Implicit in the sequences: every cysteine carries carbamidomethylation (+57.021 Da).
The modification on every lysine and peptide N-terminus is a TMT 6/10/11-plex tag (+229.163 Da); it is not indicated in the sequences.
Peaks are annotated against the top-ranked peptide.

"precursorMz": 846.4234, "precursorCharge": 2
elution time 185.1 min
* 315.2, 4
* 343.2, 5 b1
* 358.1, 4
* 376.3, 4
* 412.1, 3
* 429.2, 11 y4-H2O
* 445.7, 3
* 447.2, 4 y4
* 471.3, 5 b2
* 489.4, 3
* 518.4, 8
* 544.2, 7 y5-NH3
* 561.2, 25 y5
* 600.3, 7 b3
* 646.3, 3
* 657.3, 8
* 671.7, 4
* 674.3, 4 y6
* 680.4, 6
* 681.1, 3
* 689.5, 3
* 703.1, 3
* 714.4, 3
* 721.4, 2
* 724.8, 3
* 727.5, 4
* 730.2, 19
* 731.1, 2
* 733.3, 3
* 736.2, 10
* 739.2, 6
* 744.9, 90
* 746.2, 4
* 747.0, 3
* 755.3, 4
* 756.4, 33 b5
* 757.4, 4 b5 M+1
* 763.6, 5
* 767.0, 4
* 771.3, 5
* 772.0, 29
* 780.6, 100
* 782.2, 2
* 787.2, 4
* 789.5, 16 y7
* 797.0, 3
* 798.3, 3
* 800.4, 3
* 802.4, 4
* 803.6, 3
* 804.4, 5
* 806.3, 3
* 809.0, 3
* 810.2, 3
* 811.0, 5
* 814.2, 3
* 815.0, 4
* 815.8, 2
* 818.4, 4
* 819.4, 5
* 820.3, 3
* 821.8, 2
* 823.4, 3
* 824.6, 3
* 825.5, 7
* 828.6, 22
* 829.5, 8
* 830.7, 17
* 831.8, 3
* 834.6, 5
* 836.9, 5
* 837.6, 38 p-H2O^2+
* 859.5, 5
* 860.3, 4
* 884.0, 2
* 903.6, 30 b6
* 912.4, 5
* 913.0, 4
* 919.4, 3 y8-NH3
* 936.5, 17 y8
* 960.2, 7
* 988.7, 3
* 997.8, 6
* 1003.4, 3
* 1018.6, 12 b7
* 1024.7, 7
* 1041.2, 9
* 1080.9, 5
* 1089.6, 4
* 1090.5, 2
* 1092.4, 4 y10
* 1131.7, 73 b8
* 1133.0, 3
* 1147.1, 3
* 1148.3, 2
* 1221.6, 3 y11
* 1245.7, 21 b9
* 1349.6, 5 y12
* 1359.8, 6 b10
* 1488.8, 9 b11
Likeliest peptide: IQEGVFDINNEAN (almost certain)
Calculated monoisotopic mass: 1690.8365 Da
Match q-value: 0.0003
Protein match: Ras-related protein Rab-2A (Rab2a, P05712)
Residues: 171-183
Observed mass: 1690.832 Da
Cleavage: one end was not made by the enzyme
Order not fixed by the main ion series: G4-V5, A12-N13

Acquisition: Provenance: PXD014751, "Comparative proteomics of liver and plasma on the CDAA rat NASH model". The sample was sourced from Rattus norvegicus. Experimental condition: strain: Han Wistar (RjHan:WI); time: 12 weeks on diet; diet: CDAA and CSAA animals mixed in one TMT plex. enzyme=trypsin. Measured on Orbitrap Fusion Lumos (CID). Fragment masses are of low resolution, good to about 0.5 m/z.